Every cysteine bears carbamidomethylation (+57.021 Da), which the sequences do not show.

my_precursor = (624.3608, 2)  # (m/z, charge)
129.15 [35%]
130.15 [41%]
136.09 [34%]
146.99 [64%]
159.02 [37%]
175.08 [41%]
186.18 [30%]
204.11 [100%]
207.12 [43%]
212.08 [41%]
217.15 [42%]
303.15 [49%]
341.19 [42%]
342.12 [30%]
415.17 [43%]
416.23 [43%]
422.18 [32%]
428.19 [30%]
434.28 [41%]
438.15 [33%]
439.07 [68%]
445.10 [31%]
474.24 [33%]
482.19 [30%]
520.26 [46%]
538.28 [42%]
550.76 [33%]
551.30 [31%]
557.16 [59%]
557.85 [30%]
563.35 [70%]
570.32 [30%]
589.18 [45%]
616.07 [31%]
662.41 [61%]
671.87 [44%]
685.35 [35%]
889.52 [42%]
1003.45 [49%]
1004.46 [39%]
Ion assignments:
146.99 y_1
186.18 y_2-H2O
204.11 y_2
217.15 a_2
303.15 y_3
550.76 y_10++
563.35 y_5
662.41 y_6
685.35 b_6
889.52 y_8
1003.45 y_9
1004.46 y_9 M+1
Candidates:
* FPNNLVFLVGK: 99%
PTMs: none; Error: -0.3 ppm; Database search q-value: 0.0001; Protein's organism: Trichodesmium erythraeum; Measured neutral mass: 1246.707 Da; Order not fixed by the main ion series: N4-L5, F7-L8

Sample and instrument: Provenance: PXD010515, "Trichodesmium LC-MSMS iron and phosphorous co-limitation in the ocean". Taxonomy: Trichodesmium erythraeum IMS101. Conditions of this sample: strain: IMS101. The peptides come from proteins digested with trypsin. These spectra were measured on Orbitrap Fusion. Expect fragment mass errors of up to 0.5 m/z.